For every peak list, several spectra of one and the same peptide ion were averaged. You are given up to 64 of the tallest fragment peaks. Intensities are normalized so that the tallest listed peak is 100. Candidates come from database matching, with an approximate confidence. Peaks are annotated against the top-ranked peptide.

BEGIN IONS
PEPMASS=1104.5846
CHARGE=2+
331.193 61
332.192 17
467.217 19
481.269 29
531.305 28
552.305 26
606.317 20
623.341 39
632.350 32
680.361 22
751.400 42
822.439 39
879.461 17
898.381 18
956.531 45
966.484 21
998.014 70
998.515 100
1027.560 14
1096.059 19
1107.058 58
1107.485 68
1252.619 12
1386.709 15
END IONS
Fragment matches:
  331.193 y3 +PSK
  531.305 y5 +SI
  632.350 y6 +T
  956.531 y9 +PQV
  1027.560 y10 +A
  1386.709 y14
  998.014 y22^2
  481.269 b5
  552.305 b6 +A
  623.341 b7 +A
  680.361 b8 +G
  751.400 b9 +A
  822.439 b10 +A
  879.461 b11 +G
  966.484 b12 +S
  1252.619 b15 +TNA
  606.317 b7-NH3
  1096.059 p-NH3^2
  332.192 y3 13C
  998.515 y22^2 13C
Match: VNPGIAAGAAGSTNAPQVTSIPSK
Match probability: 99%
Modifications: none
Formula: C94H158N28O33
Theoretical neutral mass: 2207.1546 Da
Intensity explained: 80%
Bond coverage: 14 of 23
Order not shown by the fragments: V1-N2, P3-I5, T13-N14, P16-V18, S20-I21, P22-K24

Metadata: The sample is from Zea mays. The experiment used CID for fragmentation.